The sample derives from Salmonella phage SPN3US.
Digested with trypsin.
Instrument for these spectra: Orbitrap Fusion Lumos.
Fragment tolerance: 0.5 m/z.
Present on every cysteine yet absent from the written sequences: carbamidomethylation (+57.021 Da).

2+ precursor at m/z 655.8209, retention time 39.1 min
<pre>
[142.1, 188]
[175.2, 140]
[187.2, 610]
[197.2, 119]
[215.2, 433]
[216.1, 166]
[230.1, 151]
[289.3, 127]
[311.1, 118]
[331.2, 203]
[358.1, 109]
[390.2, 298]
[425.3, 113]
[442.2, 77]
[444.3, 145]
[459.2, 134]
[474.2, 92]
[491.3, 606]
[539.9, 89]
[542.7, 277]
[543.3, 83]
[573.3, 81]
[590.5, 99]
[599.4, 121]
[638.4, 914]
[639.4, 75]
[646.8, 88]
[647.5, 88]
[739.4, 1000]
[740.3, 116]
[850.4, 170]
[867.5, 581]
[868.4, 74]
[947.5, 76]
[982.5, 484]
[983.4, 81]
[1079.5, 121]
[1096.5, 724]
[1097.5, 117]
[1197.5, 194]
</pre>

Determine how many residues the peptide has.
Its length is 11 residues.

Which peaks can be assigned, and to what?
175.2 (y_1); 187.2 (a_2); 197.2 (b_2-H2O); 215.2 (b_2); 289.3 (y_2); 311.1 (b_3-H2O); 390.2 (y_3); 425.3 (y_7-H2O²⁺); 444.3 (b_4); 474.2 (y_4-NH3); 491.3 (y_4); 539.9 (y_9-H2O²⁺); 590.5 (y_10-H2O²⁺); 599.4 (y_10²⁺); 638.4 (y_5); 639.4 (y_5 13C); 646.8 (p-H2O²⁺); 739.4 (y_6); 740.3 (y_6 13C); 850.4 (y_7-NH3); 867.5 (y_7); 868.4 (y_7 13C); 982.5 (y_8); 983.4 (y_8 13C); 1079.5 (y_9-NH3); 1096.5 (y_9); 1097.5 (y_9 13C); 1197.5 (y_10)

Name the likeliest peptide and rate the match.
ITNDQTFTTNR - 99%

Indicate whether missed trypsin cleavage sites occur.
No missed cleavages.